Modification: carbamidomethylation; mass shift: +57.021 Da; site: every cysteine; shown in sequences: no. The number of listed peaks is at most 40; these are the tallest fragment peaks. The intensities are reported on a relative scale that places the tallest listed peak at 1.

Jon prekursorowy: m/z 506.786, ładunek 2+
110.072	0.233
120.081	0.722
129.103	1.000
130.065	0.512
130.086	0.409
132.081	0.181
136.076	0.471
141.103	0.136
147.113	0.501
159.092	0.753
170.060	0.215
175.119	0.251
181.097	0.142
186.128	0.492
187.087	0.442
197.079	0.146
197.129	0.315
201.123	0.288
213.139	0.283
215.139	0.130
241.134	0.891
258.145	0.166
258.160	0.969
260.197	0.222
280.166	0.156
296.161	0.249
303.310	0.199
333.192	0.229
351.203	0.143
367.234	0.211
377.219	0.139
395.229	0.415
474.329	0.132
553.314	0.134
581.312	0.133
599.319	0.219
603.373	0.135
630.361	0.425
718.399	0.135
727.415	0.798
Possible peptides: {"WVPPTVWK": 0.99}
PTMs: none; Formula: C52H73N11O10; Backbone bonds with an ion: 5 of 7; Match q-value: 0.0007; Precursor neutral mass: 1011.557 Da; Stretches of unproven order: W1-V2, P4-T5
Fragment ions: 129.103 -> y1-H2O, 130.086 -> y1-NH3, 147.113 -> y1, 159.092 -> immonium W, 258.160 -> a2, 296.161 -> int. PPT, 333.192 -> y2, 395.229 -> int. VPPT, 553.314 -> a5, 581.312 -> b5, 630.361 -> y5, 727.415 -> y6

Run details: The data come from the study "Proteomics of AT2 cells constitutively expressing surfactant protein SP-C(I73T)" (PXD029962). In terms of species, the sample is from Mus musculus. AT2 cells isolated, proteins extracted by MPLEx, reduced, alkylated, trypsin digested, C18 desalted; nanoLC (70 cm C18) on Q Exactive HF-X, data-dependent HCD, label-free. Sample conditions: strain: C57BL/6J; material: isolated lung alveolar type 2 cells; genotype: wild type (WT/CreERT). Peptides were generated by digestion with trypsin. Frag. method: HCD.